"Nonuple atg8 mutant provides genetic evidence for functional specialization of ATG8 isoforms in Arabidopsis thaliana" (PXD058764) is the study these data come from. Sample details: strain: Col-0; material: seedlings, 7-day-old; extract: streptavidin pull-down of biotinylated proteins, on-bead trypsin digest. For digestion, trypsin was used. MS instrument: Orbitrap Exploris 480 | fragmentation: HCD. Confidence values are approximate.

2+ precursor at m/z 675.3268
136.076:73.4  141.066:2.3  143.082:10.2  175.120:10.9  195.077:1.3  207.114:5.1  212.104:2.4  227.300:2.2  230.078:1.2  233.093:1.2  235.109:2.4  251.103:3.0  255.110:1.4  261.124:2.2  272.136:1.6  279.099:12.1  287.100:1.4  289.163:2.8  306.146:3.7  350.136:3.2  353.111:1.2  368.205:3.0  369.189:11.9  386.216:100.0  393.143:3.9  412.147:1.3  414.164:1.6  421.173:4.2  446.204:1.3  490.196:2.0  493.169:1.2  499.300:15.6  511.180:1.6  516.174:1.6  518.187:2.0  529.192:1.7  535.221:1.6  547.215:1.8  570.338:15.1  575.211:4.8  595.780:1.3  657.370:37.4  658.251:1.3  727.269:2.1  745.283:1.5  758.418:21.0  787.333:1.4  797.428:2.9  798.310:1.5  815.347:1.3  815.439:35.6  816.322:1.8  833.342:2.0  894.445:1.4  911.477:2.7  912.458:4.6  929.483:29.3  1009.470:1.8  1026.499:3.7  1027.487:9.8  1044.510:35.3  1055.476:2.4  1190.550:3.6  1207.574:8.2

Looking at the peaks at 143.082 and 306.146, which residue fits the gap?
For a gap of 163.064, the match is tyrosine (Y), with residue mass 163.063.

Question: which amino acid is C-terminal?
Arginine, R.

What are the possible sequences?
AAYDNGTSAIPNR, 99%

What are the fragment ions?
y1 +R: 175.120
y2 +N: 289.163
y3 +P: 386.216
y4 +I: 499.300
y5 +A: 570.338
y6 +S: 657.370
y7 +T: 758.418
y8 +G: 815.439
y9 +N: 929.483
y10 +D: 1044.510
y11 +Y: 1207.574
b2 +AA: 143.082
b3 +Y: 306.146
b4 +D: 421.173
b5 +N: 535.221
y2-17: 272.136
y3-18: 368.205
y3-17: 369.189
y8-18: 797.428
y9-18: 911.477
y9-17: 912.458
y10-18: 1026.499
y10-17: 1027.487
y11-17: 1190.550
y11-17^2: 595.780
b5-17: 518.187
b6-17: 575.211
b9-18: 833.342
internal AY-28: 207.114
internal PN: 212.104
internal DN: 230.078
internal AY: 235.109
internal YD-28: 251.103
internal YD: 279.099
internal DNG: 287.100
internal AYD: 350.136
internal YDN: 393.143
Imm-Y: 136.076